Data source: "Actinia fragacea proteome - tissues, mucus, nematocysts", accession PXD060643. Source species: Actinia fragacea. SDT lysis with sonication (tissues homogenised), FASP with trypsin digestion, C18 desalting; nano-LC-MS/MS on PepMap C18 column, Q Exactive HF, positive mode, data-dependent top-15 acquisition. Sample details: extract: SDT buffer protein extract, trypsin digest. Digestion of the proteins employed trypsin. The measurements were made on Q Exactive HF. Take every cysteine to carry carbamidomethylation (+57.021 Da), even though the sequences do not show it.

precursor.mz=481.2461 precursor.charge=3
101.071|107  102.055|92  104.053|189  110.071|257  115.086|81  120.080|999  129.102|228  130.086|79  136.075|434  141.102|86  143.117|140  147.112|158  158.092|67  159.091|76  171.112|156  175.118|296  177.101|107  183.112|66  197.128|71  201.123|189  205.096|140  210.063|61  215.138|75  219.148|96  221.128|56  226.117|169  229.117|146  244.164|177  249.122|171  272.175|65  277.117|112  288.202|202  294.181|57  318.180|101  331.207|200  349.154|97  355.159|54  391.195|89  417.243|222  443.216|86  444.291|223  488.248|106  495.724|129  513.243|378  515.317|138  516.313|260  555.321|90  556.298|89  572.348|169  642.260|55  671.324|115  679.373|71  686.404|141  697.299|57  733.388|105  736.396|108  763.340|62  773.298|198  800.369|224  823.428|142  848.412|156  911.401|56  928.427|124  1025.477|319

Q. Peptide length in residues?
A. Number of residues: 12.

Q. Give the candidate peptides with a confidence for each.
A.
1. IGFVPQEDIMHR - 99%

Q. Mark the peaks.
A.
| m/z | ion |
|---|---|
| 120.08 | imm. F |
| 513.24 | y8++ |
| 1025.48 | y8 |
| 175.12 | y1 |
| 110.07 | imm. H |
| 800.37 | y6 |
| 417.24 | b4 |
| 104.05 | imm. M |
| 171.11 | b2 |
| 143.12 | a2 |
| 928.43 | y7 |
| 671.32 | y5 |
| 101.07 | imm. Q |
| 318.18 | b3 |
| 102.06 | imm. E |
| 556.30 | y4 |
| 443.22 | y3 |
| 158.09 | y1-NH3 |
| 911.40 | y7-NH3 |
| 355.16 | int(PQE) |

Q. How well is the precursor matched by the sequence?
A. m/z calculated: 481.2467. Resulting error: -1.3 ppm.

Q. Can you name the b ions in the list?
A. b2, b3 and b4.